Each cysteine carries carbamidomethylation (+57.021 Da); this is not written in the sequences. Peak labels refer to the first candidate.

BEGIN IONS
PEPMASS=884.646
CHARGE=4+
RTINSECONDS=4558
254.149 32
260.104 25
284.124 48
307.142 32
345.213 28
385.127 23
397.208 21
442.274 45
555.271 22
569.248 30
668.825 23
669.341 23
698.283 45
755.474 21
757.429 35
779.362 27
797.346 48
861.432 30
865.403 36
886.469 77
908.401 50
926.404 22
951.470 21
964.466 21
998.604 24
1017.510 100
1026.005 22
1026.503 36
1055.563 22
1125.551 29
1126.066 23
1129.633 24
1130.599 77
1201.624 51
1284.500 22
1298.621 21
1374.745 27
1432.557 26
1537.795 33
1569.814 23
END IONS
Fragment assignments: no assignments
Possible sequences: no reliable match
Neutral mass: 3534.555 Da

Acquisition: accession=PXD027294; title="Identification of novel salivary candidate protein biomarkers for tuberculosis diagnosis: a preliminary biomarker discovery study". Taxonomy: Homo sapiens. Experimental condition: material: saliva. Peptides were produced with trypsin as the protease. Fragmentation: HCD; instrument: Q Exactive.